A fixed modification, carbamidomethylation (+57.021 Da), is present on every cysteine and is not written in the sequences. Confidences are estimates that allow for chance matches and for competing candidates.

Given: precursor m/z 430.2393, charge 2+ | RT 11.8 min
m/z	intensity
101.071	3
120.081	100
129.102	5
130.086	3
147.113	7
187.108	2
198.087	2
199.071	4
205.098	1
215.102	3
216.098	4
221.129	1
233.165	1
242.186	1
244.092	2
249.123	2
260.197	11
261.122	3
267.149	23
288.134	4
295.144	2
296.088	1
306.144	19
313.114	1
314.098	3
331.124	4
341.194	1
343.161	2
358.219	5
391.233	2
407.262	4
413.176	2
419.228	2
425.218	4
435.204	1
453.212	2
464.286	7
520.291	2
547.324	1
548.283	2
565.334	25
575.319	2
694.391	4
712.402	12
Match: FFTGFLK - very high
Formula: C45H62N8O9
Calculated mass: 858.4640 Da
Bonds covered: 6 of 6
Observed mass: 858.464 Da
Order not shown by the fragments: none
Peak assignments:
| m/z | ion |
|---|---|
| 120.081 | immonium F |
| 129.102 | y1-H2O+ |
| 130.086 | y1-NH3+ |
| 147.113 | y1+ |
| 205.098 | int GF |
| 221.129 | int FT-CO |
| 242.186 | y2-H2O+ |
| 249.123 | int FT |
| 260.197 | y2+ |
| 267.149 | a2+ |
| 288.134 | int FTG-H2O |
| 295.144 | b2+ |
| 306.144 | int FTG |
| 407.262 | y3+ |
| 419.228 | int TGFL |
| 425.218 | a4+ |
| 435.204 | b4-H2O+ |
| 453.212 | b4+ |
| 464.286 | y4+ |
| 547.324 | y5-H2O+ |
| 565.334 | y5+ |
| 694.391 | y6-H2O+ |
| 712.402 | y6+ |

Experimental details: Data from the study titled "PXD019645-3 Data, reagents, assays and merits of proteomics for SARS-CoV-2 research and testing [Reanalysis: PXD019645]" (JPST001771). Sample conditions: material: cells. The sample was digested using trypsin. The mass spectrometer was Orbitrap Fusion Lumos.